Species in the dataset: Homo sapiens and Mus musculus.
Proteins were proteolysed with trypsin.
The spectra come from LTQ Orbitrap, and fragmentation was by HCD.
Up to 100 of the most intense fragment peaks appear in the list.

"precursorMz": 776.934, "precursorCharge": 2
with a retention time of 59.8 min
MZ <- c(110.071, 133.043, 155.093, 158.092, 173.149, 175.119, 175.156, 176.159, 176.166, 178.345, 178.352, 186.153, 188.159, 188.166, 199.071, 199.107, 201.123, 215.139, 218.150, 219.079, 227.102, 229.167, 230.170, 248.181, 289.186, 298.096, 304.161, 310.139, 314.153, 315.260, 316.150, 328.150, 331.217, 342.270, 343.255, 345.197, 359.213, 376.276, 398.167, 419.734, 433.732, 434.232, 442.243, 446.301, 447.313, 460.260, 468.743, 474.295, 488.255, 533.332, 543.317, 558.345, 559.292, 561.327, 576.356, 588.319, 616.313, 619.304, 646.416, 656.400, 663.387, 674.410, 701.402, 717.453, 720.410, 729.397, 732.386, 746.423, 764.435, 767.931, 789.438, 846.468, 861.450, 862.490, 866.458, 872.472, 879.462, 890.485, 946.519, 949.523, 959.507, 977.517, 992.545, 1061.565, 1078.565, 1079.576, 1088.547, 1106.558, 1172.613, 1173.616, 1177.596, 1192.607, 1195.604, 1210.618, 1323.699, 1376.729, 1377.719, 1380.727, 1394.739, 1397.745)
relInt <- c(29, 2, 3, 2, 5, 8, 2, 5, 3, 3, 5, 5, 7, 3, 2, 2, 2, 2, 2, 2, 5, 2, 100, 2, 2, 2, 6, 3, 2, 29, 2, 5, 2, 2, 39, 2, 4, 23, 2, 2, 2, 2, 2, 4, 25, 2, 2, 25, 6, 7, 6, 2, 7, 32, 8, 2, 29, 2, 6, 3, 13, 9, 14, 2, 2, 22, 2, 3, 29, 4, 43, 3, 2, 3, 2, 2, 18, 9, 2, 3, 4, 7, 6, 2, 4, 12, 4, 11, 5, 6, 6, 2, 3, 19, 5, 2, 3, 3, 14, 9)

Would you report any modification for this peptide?
Yes, list a TMT 6/10/11-plex tag on the N-terminus and a TMT 6/10/11-plex tag on K10.

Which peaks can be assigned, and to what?
201.123 = int SI; 219.079 = int MS; 230.170 = cleaved tag; 315.260 = a1; 316.150 = int SID; 343.255 = b1; 376.276 = y1; 446.301 = a2; 447.313 = y2; 474.295 = b2; 533.332 = a3; 543.317 = b3-H2O; 558.345 = y3-H2O; 561.327 = b3; 576.356 = y3; 646.416 = a4; 656.400 = b4-H2O; 663.387 = y4; 674.410 = b4; 746.423 = y5-H2O; 764.435 = y5; 767.931 = precursor-H2O²⁺; 789.438 = b5; 861.450 = y6-H2O; 862.490 = a6; 872.472 = b6-H2O; 879.462 = y6; 890.485 = b6; 949.523 = a7; 959.507 = b7-H2O; 977.517 = b7; 992.545 = y7; 1061.565 = y8-H2O; 1078.565 = a8; 1079.576 = y8; 1088.547 = b8-H2O; 1106.558 = b8; 1177.596 = b9; 1192.607 = y9-H2O; 1210.618 = y9

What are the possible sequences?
{"[+229.1629]-IMSIDTSEAK[+229.1629]": 0.99}
Probably co-isolated: [+229.1629]-EEAGLHC[+57.0215]EPETLLSVEER (3+, m/z 776.38): 175.119 = y1; 304.161 = y2; 488.255 = b2; 559.292 = b3; 616.313 = b4; 619.304 = y5; 729.397 = b5; 732.386 = y6; 866.458 = b6; 946.519 = y8; 1172.613 = y10